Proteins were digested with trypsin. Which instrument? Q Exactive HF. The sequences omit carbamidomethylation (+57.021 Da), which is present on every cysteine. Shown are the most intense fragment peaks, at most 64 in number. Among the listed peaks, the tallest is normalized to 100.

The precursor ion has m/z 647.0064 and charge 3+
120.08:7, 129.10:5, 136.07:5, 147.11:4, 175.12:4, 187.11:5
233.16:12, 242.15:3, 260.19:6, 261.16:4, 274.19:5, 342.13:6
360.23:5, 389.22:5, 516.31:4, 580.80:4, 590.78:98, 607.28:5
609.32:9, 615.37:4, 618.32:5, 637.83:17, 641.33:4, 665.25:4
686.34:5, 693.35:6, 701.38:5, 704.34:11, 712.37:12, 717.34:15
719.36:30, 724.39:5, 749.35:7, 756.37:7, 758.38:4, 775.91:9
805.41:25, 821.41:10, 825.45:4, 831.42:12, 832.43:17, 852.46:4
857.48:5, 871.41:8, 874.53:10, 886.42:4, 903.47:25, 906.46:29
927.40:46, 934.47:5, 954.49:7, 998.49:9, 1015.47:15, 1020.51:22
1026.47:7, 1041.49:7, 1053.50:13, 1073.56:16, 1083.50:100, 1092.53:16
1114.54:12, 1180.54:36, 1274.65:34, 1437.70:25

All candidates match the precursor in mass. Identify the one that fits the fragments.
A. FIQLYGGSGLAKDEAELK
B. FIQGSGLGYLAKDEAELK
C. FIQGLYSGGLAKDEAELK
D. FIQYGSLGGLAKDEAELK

Select A (FIQLYGGSGLAKDEAELK). Matched b and y ions stand at 14 for A, 8 for B, 10 for C and 9 for D.

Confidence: 99%
Assigned peaks: 120.08 (Imm-F) | 129.10 (y1-H2O) | 136.07 (Imm-Y) | 147.11 (y1) | 233.16 (a2) | 242.15 (int(GLA)) | 260.19 (y2) | 261.16 (b2) | 389.22 (b3) | 580.80 (y11++) | 609.32 (y12++) | 637.83 (y13++) | 641.33 (prec-NH3+++) | 686.34 (y6-H2O) | 704.34 (y6) | 719.36 (y14++) | 775.91 (y15++) | 832.43 (y7) | 903.47 (y8) | 1073.56 (y10) | 1274.65 (y13) | 1437.70 (y14)